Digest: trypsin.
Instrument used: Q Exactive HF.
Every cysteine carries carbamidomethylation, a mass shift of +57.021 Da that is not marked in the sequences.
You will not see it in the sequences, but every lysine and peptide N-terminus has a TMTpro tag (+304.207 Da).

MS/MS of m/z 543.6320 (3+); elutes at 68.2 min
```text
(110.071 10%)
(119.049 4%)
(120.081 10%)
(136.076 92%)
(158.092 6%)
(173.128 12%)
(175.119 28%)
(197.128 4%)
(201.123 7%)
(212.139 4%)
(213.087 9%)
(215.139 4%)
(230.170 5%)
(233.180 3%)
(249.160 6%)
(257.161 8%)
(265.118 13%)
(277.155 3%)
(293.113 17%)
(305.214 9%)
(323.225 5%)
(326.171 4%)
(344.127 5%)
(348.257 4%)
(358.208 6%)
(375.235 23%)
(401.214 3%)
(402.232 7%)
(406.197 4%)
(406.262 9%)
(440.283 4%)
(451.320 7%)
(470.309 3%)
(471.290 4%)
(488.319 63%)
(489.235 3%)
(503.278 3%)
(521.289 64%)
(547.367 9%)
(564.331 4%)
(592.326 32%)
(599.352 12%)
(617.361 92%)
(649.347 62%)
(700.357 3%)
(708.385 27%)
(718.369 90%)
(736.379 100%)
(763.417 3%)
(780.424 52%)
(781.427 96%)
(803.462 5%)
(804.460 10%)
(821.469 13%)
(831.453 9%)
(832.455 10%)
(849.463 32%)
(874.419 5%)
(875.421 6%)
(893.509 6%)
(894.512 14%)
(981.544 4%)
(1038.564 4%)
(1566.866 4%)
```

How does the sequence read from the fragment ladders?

The precursor at m/z 543.6320, charge 3+, has a neutral mass of 1627.874 Da.

y ladder (C-terminus first), start = water + proton (19.018):
y1 175.119: +156.101 = R
y3 375.235: +200.116 = a gap that may be L/I + S, or T + V (this step gives no order)
y4 488.319: +113.084 = L/I
y5 617.361: +129.042 = E
y6 780.424: +163.063 = Y
y7 893.509: +113.085 = L/I
What remains between the final y ion and the whole peptide (MH+)? 735.37 = residues not identified by this step

For the b series, read from the N-terminus and start from a proton (1.007):
b1 406.262: +405.255 = T with the terminal +304.21
b2 521.289: +115.027 = D
b3 592.326: +71.037 = A
b4 649.347: +57.021 = G
b5 736.379: +87.032 = S
b6 849.463: +113.084 = L/I

Result: TDAGSLYEL<200.116>R, incomplete where a mass is shown. Any L could be I.

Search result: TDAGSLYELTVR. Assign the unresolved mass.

- TV: calculated 200.116, observed 200.116
Whole peptide: calculated 1627.874 Da, measured 1627.874.

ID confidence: 0.99
Matched peaks: {"y1+": 175.119, "y3+": 375.235, "y4+": 488.319, "y5+": 617.361, "y6+": 780.424, "y7+": 893.509, "b1+": 406.262, "b2+": 521.289, "b3+": 592.326, "b4+": 649.347, "b5+": 736.379, "b6+": 849.463, "y1-NH3+": 158.092, "y2-NH3+": 257.161, "y3-NH3+": 358.208, "y4-H2O+": 470.309, "y4-NH3+": 471.290, "y5-H2O+": 599.352, "b2-H2O+": 503.278, "b5-H2O+": 718.369, "b6-H2O+": 831.453, "a3+": 564.331, "a5+": 708.385, "a6+": 821.469, "internal SL-CO": 173.128, "internal LT-H2O": 197.128, "internal SL": 201.123, "internal LT": 215.139, "internal LY-CO": 249.160, "internal YE-CO": 265.118, "internal LY": 277.155, "internal YE": 293.113, "internal LYE": 406.197, "immonium Y": 136.076, "tag ion": 305.214}